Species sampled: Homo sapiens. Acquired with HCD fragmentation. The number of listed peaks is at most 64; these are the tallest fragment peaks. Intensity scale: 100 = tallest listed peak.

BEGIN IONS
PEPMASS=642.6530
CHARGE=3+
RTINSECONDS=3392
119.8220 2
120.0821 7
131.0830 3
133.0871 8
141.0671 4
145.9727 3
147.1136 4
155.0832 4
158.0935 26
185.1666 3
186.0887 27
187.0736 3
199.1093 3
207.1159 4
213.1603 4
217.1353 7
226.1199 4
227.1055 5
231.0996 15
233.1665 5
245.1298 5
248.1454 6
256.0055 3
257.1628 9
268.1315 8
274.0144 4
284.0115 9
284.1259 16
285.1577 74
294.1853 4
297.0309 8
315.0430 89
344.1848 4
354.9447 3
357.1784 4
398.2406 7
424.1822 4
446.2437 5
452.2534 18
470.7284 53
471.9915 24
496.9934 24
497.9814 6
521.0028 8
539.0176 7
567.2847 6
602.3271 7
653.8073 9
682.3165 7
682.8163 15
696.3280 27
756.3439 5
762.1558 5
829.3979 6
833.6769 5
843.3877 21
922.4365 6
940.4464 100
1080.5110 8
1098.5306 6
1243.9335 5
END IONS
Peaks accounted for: y1+ at 147.1136, y2+ at 294.1853, y4+ at 452.2534, y5+ at 567.2847, y6+ at 696.3280, y7+ at 843.3877, y8+ at 940.4464, y8++ at 470.7284, y10+ at 1098.5306, b2+ at 186.0887, b3+ at 285.1577, b4+ at 398.2406, b6+ at 602.3271, y8-H2O+ at 922.4365, y10-H2O+ at 1080.5110, y12-H2O++ at 653.8073, y13-H2O++ at 682.3165, y13-NH3++ at 682.8163, y14-NH3++ at 756.3439, b3-NH3+ at 268.1315, a2+ at 158.0935, a3+ at 257.1628, GP internal at 155.0832, VI-CO internal at 185.1666, EG internal at 187.0736, TP internal at 199.1093, VI internal at 213.1603, PF-CO internal at 217.1353, PE internal at 227.1055, PF internal at 245.1298, GPE internal at 284.1259, F immonium at 120.0821
Candidate peptides:
1. NAVIFGPEGTPFEDGTFK, very high
Mods: none | Intensity explained: 65% | Cleavages seen: 12 of 17 | Residues whose order the peaks leave open: N1-A2, F5-G6, P7-E8, G9-T10, G15-T16